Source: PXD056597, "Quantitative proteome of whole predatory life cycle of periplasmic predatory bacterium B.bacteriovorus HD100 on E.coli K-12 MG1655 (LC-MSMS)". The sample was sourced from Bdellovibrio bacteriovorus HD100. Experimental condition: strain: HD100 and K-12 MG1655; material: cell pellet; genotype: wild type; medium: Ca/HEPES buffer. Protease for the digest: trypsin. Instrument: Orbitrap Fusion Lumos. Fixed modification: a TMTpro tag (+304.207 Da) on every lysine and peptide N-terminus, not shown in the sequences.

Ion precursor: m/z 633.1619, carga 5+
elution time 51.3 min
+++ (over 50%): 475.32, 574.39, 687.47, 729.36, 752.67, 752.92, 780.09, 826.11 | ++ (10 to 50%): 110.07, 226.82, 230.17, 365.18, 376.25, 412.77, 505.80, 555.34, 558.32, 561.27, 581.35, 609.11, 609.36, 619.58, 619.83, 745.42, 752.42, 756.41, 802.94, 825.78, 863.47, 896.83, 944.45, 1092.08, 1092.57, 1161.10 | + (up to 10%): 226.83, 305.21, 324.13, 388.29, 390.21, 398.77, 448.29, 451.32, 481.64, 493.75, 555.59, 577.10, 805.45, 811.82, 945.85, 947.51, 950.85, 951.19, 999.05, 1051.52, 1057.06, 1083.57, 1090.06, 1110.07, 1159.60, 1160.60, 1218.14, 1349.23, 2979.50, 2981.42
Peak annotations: imm(H) 110.07; whole tag 305.21; int HAD 324.13; y8^2 365.18; b1 376.25; y4 390.21; b5^2 412.77; b6^2 448.29; b2 475.32; b8^3 481.64; b7^2 505.80; b10^3 558.32; y6 561.27; b3 574.39; b4 687.47; y8 729.36; y12^2 745.42; y16^3 756.41; y17^3 780.09; y13^2 802.94; b14^3 811.82; y18^3 825.78; y18^3+i 826.11; y19^3 863.47; y10 944.45
First choice: AVVIHADKDDLKSQPAGNSGAR
ID confidence: high
Mods: only the fixed ones; Molecular formula: C118[13C]21H232N34[15N]6O42; Calculated monoisotopic mass: 3160.7774 Da; Mass error: -1.4 ppm; Share of listed intensity explained: 62%; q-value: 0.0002; Protein's organism: Bdellovibrio bacteriovorus; Order not fixed by the main ion series: L11-K12, S13-Q14, P15-A16, G17-N18, S19-R22